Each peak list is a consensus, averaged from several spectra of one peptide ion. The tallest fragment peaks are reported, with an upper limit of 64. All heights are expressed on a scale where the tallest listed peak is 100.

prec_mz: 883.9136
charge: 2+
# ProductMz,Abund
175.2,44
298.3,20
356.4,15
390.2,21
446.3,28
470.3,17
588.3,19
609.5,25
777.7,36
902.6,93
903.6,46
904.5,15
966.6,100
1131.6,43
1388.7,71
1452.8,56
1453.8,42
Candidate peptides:
1) NVTPC[Carbamidomethyl]NDPLM[Oxidation]YASLR [90%]
Formula: C74H119N21O25S2; Residues the ladder does not order: N1-V2, P4-D7, P8-M10, A12-L14
Fragment ions: [(175.2, "y1"), (298.3, "b3-NH3"), (446.3, "y4"), (609.5, "y5"), (777.7, "y13 2+"), (966.6, "y8"), (1452.8, "y12"), (1453.8, "y12 M+1")]

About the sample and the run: Source organism: Zea mays. Ions fragmented via HCD. MS2 resolution: low (0.5 m/z tolerance).